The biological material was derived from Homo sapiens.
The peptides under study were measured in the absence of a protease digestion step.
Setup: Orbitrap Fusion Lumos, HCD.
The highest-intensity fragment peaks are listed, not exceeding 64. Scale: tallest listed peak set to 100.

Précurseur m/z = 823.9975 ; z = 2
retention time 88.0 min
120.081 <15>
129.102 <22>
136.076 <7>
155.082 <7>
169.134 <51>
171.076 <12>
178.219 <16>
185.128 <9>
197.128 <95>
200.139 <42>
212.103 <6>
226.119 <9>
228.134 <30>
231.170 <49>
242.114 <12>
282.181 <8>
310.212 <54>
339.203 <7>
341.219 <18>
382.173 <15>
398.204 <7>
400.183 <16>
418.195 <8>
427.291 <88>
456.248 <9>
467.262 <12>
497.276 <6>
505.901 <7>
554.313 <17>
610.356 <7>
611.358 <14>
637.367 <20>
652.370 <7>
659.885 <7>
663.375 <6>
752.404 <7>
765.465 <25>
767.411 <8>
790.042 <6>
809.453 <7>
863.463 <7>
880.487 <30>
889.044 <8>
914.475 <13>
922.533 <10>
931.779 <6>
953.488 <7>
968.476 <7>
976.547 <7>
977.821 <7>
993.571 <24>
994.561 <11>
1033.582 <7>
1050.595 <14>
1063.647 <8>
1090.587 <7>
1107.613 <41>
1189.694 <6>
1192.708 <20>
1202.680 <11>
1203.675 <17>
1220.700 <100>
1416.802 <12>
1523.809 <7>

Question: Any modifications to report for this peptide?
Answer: None to report.

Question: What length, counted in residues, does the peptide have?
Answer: 15 residues in total.

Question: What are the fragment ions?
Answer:
mz,ion
169.134,internal-PV-CO
197.128,internal-PV
200.139,a2
226.119,internal-PQ
228.134,b2
231.170,y2
310.212,internal-IPV
339.203,internal-PQL
341.219,b3
427.291,y4
456.248,b4
467.262,internal-PQLQ
554.313,b10++
637.367,internal-PQLQGI
663.375,b6-H2O
765.465,b14++
809.453,b7
922.533,b8
1050.595,b9
1063.647,y10
1090.587,b10-NH3
1107.613,b10
1192.708,a11
1202.680,b11-H2O
1203.675,b11-NH3
1220.700,b11

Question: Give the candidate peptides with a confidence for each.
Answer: NLLDKPQLQGIPVLV
Assignment confidence: almost certain, 99%

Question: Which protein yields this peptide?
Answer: ADP-ribosylation factor-like protein 8A (ARL8A, Q96BM9), residues 113 to 127; it is shared, with other genes numbering 1.

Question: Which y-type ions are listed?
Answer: y2, y4 and y10.

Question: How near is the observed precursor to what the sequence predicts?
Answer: Calc. m/z 823.9956, error +2.3 ppm.